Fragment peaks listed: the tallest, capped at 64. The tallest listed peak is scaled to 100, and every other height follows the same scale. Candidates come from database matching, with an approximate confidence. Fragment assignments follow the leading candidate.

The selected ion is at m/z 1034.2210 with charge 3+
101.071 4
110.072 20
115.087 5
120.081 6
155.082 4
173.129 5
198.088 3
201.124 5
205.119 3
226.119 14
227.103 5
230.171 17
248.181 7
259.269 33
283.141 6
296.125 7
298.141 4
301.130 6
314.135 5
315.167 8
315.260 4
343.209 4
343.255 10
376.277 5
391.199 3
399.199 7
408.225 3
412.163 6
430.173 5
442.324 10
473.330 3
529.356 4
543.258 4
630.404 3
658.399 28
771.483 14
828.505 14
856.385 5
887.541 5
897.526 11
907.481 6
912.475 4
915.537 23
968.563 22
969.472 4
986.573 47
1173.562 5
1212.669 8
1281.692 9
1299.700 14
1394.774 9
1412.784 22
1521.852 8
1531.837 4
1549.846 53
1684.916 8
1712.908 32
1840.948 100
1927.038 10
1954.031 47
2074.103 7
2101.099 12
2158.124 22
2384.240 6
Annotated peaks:
101.071 Q immonium
110.072 H immonium
120.081 F immonium
155.082 internal GP
173.129 internal SI-CO
201.124 internal SI
205.119 y2
226.119 internal PQ
227.103 internal PE
230.171 whole tag
283.141 internal GPQ
296.125 internal PES-H2O
298.141 internal APE
301.130 internal HY
314.135 internal PES
315.167 y3-H2O
315.260 a1
343.255 b1
412.163 internal HYE-H2O
430.173 internal HYE
442.324 b2
529.356 b3
543.258 internal IHYE
630.404 a4
658.399 b4
771.483 b5
828.505 b6
887.541 a7
897.526 b7-H2O
912.475 b15-H2O++
915.537 b7
968.563 b8-H2O
986.573 b8
1212.669 b10
1281.692 b11-H2O
1299.700 b11
1394.774 b12-H2O
1412.784 b12
1521.852 a13
1531.837 b13-H2O
1549.846 b13
1684.916 a14
1712.908 b14
2384.240 b20
ID: [+229.1629]-LVSELGSAPESIHYELFGPQLSLAQSV (99%)
Error: +2.6 ppm
Bonds covered: 15 of 26
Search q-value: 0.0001
Protein's organism: Bacillus subtilis

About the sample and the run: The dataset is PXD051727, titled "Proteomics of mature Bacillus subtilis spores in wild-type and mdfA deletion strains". The sample was obtained from Bacillus subtilis PY79. The sample: strain: PY79; material: mature spores; extract: high pH reversed-phase peptide fraction; fraction: 5. Proteins were cut into peptides with trypsin. Instrument: Orbitrap Fusion.